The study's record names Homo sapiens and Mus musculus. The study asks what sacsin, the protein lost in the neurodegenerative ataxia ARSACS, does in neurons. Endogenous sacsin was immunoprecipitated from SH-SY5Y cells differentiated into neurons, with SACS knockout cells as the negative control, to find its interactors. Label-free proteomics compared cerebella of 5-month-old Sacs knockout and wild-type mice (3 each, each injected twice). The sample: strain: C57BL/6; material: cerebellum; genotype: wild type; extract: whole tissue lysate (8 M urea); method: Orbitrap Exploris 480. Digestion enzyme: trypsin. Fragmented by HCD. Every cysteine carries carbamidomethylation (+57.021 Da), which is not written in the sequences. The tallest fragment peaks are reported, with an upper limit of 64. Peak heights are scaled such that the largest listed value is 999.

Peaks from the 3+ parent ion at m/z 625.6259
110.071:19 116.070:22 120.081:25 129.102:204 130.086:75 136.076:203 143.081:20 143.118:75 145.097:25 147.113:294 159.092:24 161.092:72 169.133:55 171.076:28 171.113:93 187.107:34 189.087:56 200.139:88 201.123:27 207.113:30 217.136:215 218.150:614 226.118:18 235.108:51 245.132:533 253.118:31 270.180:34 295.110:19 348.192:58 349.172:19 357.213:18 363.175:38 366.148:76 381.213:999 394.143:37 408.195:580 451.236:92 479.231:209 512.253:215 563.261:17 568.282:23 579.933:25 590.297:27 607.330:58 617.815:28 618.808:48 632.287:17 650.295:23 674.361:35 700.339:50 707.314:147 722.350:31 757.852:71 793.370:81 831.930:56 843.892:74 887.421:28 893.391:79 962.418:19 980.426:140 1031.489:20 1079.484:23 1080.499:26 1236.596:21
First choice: TSTADYAMFRVGPESDK
ID confidence: 0.99
Mods: none | Precursor mass error: +2.3 ppm | Matched intensity: 21% | Bond coverage: 8 of 16 | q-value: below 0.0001 | Protein match: Fibrinogen gamma chain (Fgg, Q8VCM7) | Position in protein: 282-298 | Organism: Mus musculus | Observed mass: 1873.856 Da
Fragment assignments:
m/z 120.08: imm. F
m/z 129.10: y1-H2O
m/z 130.09: y1-NH3
m/z 136.08: imm. Y
m/z 147.11: y1
m/z 161.09: a2
m/z 171.08: b2-H2O
m/z 189.09: b2
m/z 349.17: y3
m/z 618.81: y11++
m/z 632.29: y6
m/z 700.34: y12++
m/z 757.85: y13++
m/z 793.37: y14++
m/z 843.89: y15++
m/z 1236.60: y11